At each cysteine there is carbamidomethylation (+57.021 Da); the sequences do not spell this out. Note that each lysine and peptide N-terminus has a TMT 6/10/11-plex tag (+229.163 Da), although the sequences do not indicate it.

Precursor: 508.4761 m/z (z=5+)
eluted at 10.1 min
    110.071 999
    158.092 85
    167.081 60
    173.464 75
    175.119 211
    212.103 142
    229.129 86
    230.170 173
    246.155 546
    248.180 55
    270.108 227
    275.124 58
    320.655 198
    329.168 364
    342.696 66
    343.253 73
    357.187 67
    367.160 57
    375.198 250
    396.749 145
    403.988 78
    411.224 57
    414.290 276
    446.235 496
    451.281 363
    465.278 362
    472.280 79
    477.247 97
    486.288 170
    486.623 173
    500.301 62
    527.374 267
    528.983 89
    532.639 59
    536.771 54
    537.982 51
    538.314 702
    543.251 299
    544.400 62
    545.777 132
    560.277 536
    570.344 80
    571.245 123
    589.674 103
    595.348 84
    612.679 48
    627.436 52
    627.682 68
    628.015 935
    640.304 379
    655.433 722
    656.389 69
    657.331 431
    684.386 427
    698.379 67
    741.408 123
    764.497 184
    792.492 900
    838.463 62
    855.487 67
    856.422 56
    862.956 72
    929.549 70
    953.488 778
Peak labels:
* 175.119 = y(1) +R
* 246.155 = y(2) +A
* 375.198 = y(3) +E
* 446.235 = y(4) +A
* 560.277 = y(5) +N
* 657.331 = y(6) +P
* 329.168 = y(6)++
* 343.253 = b(1) +L
* 414.290 = b(2) +A
* 527.374 = b(3) +I
* 655.433 = b(4) +Q
* 792.492 = b(5) +H
* 396.749 = b(5)++
* 929.549 = b(6) +H
* 465.278 = b(6)++
* 500.301 = b(9)+++ +PDK
* 538.314 = b(10)+++ +N
* 855.487 = b(11)++ +P
* 589.674 = b(12)+++ +G
* 628.015 = b(13)+++ +D
* 698.379 = b(15)+++ +PN
* 158.092 = y(1)-NH3
* 229.129 = y(2)-NH3
* 357.187 = y(3)-H2O
* 543.251 = y(5)-NH3
* 640.304 = y(6)-NH3
* 320.655 = y(6)-NH3++
* 627.436 = a(4)
* 764.497 = a(5)
* 212.103 = NP internal
* 270.108 = PGD internal
* 275.124 = HH internal
* 367.160 = PGDP internal
* 570.344 = PDK internal
* 684.386 = PDKN internal
* 838.463 = PDKNPG internal
* 110.071 = imm H
* 230.170 = whole tag
Call: LAIQHHPDKNPGDPNAEAR
Assignment confidence: 99%
PTMs: only the fixed ones
Explained intensity: 78%
Cleavages seen: 16 of 18
Protein's organism: Chaetomium thermophilum

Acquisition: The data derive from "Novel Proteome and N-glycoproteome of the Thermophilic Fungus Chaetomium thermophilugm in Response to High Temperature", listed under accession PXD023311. Organism(s): Thermochaetoides thermophila. Sample details: strain: CGMCC 3.17990; material: mycelium; medium: CCM medium; time: 3 days growth; temperature: 30, 50 and 55 °C mixed in one TMT set; fraction: 17. Digestion enzyme: trypsin. Which instrument and fragmentation? Q Exactive Plus and HCD.